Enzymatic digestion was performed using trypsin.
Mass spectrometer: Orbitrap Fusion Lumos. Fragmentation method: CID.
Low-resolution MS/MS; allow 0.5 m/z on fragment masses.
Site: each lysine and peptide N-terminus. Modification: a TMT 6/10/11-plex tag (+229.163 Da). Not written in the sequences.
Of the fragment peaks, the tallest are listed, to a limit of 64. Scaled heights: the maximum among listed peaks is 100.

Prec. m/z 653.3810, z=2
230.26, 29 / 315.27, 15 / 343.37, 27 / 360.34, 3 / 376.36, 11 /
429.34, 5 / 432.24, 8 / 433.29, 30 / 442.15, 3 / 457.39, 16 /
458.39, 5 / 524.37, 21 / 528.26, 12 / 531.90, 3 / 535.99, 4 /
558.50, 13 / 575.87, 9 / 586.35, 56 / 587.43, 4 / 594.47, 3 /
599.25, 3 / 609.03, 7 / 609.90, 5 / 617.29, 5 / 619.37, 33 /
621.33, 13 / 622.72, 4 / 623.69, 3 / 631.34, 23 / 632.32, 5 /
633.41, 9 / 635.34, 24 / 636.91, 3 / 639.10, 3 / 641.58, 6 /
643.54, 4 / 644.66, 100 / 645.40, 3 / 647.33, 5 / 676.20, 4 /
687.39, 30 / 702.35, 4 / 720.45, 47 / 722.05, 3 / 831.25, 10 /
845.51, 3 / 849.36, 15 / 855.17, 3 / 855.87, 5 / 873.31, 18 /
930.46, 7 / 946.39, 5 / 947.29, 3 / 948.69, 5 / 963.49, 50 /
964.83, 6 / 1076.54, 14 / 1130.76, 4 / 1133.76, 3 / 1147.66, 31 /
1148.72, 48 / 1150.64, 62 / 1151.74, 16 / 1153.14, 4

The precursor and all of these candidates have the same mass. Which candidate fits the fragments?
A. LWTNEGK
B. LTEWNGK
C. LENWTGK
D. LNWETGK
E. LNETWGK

Answer E: LNETWGK. Matches (b and y ions) = 7 for A, 6 for B, 9 for C, 9 for D and 13 for E.

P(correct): 0.99
Matched peaks: 644.66 [prec-H2O 2+], 586.35 [b3], 963.49 [y6], 720.45 [y4], 619.37 [y3], 433.29 [y2], 687.39 [b4], 343.37 [b1], 457.39 [b2], 315.27 [a1], 849.36 [y5], 376.36 [y1], 930.46 [b6], 458.39 [b2 M+1], 429.34 [a2], 946.39 [y6-NH3], 587.43 [b3 M+1], 702.35 [y4-H2O], 845.51 [a5], 947.29 [y6-NH3 M+1]